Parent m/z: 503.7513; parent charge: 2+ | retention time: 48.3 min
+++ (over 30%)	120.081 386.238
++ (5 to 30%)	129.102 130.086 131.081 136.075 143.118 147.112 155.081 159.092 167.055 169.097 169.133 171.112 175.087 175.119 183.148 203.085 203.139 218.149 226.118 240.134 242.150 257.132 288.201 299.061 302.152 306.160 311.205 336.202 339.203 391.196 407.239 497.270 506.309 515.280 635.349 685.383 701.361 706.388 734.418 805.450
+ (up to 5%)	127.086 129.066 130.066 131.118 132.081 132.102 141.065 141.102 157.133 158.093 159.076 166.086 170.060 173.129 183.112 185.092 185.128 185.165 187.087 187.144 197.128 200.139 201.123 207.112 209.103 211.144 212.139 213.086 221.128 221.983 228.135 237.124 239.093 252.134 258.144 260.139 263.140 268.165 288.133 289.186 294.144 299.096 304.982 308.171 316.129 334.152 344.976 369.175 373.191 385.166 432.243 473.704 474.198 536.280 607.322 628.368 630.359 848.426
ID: GTFWEPAAK
Probability correct: 99%
Molecular formula: C48H67N11O13 | Calculated mass: 1005.4920 Da | Intensity explained: 42% | Backbone bonds with an ion: 7 of 8 | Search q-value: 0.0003 | Protein match: FIGNL1-interacting regulator of recombination and mitosis (Firrm, Q3TQQ9) | Organism: Mus musculus | Measured neutral mass: 1005.488 Da | Residues the ladder does not order: G1-T2
Explained peaks:
ion	m/z
imm. F	120.081
y1-H2O	129.102
y1-NH3	130.086
a2	131.081
b2-H2O	141.065
y1	147.112
b2	159.076
imm. W	159.092
y2-H2O	200.139
y2-NH3	201.123
y2	218.149
internal PAA	240.134
y5++	258.144
b3-H2O	288.133
y3	289.186
internal EPAA	369.175
y4	386.238
y5-H2O	497.270
y5	515.280
y6	701.361
y7	848.426

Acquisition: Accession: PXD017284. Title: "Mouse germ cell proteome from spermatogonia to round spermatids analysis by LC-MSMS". The sample derives from Mus musculus. The sample: material: male germ cells; fraction: fraction 2. Digested with trypsin. Instrument: Q Exactive HF, HCD.